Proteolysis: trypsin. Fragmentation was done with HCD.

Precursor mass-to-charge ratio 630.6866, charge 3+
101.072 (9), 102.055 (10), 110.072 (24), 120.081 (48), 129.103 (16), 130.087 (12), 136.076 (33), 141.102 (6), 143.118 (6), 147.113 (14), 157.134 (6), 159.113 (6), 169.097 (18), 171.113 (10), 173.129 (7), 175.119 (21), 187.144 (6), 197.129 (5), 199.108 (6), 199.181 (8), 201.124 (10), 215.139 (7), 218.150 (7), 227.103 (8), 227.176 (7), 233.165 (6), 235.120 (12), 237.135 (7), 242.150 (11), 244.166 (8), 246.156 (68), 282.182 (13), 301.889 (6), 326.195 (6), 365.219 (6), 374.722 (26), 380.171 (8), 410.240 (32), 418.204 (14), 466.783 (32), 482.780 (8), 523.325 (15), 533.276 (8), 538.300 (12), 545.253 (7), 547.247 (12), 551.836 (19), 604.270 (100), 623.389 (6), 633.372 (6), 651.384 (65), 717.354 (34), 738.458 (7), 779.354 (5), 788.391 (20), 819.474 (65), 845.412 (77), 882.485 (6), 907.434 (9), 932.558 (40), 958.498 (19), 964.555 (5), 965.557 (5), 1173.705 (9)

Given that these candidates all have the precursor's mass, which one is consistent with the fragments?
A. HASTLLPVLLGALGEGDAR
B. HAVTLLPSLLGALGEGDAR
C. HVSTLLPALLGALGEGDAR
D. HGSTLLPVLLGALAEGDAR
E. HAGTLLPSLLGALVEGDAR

HVSTLLPALLGALGEGDAR, listed as C.

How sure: confident, 99%
Fragment assignments:
604.27	y6
845.41	y9
246.16	y2
819.47	b8
651.38	b6
932.56	b9
717.35	y7
466.78	b9²⁺
410.24	b8²⁺
374.72	b7²⁺
110.07	H immonium
175.12	y1
788.39	y8
958.50	y10
551.84	b11²⁺
169.10	internal PA
523.33	b10²⁺
418.20	y4
282.18	internal LPA
547.25	y5
538.30	b5
242.15	internal LGA
102.06	E immonium
171.11	internal LG
1173.71	b12
199.18	internal LL-CO
227.18	internal LL
237.14	b2
215.14	internal TL
326.20	b6²⁺
143.12	internal LG-CO
141.10	internal PA-CO
633.37	b6-H2O
187.14	internal TL-CO
623.39	a6
197.13	internal TL-H2O